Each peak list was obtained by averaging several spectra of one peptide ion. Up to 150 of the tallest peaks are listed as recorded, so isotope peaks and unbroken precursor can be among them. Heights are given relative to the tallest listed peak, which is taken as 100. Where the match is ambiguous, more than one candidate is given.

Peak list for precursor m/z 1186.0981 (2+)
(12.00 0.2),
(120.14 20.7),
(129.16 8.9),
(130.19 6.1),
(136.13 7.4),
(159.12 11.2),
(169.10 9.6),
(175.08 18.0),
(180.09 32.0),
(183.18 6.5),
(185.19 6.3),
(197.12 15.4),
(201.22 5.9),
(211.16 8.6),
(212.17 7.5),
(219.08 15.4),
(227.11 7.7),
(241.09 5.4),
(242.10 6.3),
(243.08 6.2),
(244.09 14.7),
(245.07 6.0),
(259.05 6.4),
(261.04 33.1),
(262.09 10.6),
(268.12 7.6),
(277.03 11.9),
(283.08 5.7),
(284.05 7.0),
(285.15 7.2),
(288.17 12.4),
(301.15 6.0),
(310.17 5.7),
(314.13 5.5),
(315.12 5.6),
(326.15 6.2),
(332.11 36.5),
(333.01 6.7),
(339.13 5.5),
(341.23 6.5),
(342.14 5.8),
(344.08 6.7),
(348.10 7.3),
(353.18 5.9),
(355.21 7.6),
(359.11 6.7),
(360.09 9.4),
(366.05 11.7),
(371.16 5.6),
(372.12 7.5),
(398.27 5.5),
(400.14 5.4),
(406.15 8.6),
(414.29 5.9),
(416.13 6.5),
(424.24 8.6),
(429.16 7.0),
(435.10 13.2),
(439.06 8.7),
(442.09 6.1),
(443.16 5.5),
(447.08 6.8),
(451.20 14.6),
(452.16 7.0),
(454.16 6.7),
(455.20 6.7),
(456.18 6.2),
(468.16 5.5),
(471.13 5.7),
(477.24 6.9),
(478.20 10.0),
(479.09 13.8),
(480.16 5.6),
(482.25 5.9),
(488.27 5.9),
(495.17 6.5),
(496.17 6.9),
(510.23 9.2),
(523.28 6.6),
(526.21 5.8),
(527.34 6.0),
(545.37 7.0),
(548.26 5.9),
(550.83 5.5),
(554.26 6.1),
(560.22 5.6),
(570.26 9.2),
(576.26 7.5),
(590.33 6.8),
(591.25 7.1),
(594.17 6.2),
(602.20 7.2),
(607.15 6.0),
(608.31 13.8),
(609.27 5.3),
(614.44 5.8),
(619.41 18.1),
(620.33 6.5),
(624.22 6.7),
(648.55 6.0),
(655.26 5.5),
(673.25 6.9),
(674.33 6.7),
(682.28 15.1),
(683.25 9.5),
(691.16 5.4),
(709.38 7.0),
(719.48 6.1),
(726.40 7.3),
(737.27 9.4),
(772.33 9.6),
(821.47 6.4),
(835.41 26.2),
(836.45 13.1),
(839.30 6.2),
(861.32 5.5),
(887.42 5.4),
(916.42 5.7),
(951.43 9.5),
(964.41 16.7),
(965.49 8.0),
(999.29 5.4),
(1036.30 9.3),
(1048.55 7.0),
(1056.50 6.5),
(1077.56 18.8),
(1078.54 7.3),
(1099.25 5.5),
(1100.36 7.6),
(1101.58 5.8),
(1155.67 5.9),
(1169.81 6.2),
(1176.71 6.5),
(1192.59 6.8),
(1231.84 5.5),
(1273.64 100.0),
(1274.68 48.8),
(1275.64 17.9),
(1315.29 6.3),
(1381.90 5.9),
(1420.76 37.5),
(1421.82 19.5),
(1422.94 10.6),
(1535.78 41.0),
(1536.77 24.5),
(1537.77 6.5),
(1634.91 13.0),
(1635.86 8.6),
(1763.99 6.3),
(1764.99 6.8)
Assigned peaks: 175.08 -> y1 +R, 288.17 -> y2 +I, 435.10 -> y3 +F, 548.26 -> y4 +L, 619.41 -> y5 +A, 835.41 -> y7 +SE, 964.41 -> y8 +E, 1077.56 -> y9 +L, 1176.71 -> y10 +V, 1273.64 -> y11 +P, 1420.76 -> y12 +F, 1535.78 -> y13 +D, 1634.91 -> y14 +V, 261.04 -> b2 +LM[+15.9949], 332.11 -> b3 +A, 479.09 -> b4 +F, 608.31 -> b5 +E, 737.27 -> b6 +E, 951.43 -> b8 +VD, 244.09 -> b2-NH3, 314.13 -> b3-H2O, 451.20 -> a4, 709.38 -> a6, 120.14 -> immonium F, 480.16 -> b4 13C, 609.27 -> b5 13C, 620.33 -> y5 13C, 965.49 -> y8 13C, 1078.54 -> y9 13C, 1274.68 -> y11 13C, 1421.82 -> y12 13C, 1635.86 -> y14 13C
Suggested sequence: LM[+15.9949]AFEEVDFPVLESEALFIR - confident, 99%
Modified residues: oxidation on M2
Elemental formula: C110H167N23O33S
Monoisotopic mass: 2370.1817 Da
Backbone bonds with an ion: 17 of 19
Residues whose order the peaks leave open: L1-M2, S14-E15

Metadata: The sample analysed here came from Zea mays. The data were collected using HCD fragmentation. Low-resolution MS/MS; allow 0.5 m/z on fragment masses.